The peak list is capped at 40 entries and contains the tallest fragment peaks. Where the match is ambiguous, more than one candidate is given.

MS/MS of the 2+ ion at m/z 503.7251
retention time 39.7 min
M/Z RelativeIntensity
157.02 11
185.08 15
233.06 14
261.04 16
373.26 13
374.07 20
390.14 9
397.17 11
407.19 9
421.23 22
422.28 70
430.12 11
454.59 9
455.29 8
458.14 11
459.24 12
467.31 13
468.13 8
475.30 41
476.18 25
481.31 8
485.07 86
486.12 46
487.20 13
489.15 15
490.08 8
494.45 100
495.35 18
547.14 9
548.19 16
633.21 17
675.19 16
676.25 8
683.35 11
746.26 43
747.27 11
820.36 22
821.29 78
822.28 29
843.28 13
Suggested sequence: YPAWDAHF
Match probability: 0.99
Runners-up: nothing close
Modifications: none | Elemental formula: C50H59N11O12 | Share of listed intensity explained: 40% | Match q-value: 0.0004
Matched peaks: a2 (233.06); b2 (261.04); y3 (374.07); b7++ (421.23); y7++ (422.28); y4 (489.15); prec-H2O++ (494.45); b5 (633.21); y5 (675.19); y5 isotope (676.25); y6 (746.26); y6 isotope (747.27); y7 (843.28)

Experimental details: The sample: run type: standard; material: synthetic tryptic peptide pool. The measurements used Orbitrap Fusion ETD as the mass spectrometer and CID for fragmentation. The fragment scans are low resolution (about ±0.5 m/z). Source: synthetic peptides.